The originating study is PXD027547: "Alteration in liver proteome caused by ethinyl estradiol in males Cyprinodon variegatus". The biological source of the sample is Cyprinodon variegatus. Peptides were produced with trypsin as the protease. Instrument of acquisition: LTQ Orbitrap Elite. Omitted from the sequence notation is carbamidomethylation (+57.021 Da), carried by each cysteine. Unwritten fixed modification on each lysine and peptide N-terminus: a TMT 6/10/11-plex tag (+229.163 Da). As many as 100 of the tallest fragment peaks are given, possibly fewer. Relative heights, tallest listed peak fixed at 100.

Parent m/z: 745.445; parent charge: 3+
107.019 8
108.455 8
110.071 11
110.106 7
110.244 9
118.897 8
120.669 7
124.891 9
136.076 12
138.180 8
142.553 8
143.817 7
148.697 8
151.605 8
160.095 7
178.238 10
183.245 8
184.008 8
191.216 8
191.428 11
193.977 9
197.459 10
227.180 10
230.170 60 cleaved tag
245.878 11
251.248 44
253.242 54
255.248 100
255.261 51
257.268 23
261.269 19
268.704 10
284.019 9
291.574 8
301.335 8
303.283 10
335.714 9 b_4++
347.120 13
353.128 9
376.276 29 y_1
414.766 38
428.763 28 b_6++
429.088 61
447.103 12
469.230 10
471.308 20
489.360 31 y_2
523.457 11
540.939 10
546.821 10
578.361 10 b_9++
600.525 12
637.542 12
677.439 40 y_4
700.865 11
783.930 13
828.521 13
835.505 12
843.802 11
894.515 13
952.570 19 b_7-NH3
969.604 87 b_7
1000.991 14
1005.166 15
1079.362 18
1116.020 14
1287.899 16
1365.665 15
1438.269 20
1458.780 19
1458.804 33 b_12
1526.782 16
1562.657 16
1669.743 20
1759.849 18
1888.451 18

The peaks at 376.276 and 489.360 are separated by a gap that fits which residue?
They sit 113.084 apart, and that matches leucine or isoleucine (L/I) (residue mass 113.084).

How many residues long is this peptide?
Its length is 17 residues.

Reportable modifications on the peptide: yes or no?
No, none.

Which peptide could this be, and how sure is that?
1. RQGVSVLVSTSDVSTLK (very high, 99%)

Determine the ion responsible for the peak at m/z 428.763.
The peak at m/z 428.763 is assigned to b_6++, which represents the first 6 residues (RQGVSV), charge 2+.

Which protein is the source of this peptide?
Fatty acid synthase (A0A3Q2DYF7), residues 1795 to 1811 (not unique: other genes encoding it, 1).

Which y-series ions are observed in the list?
y1, y2 and y4.

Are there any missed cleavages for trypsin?
No cut occurred after R1, so the count is 1.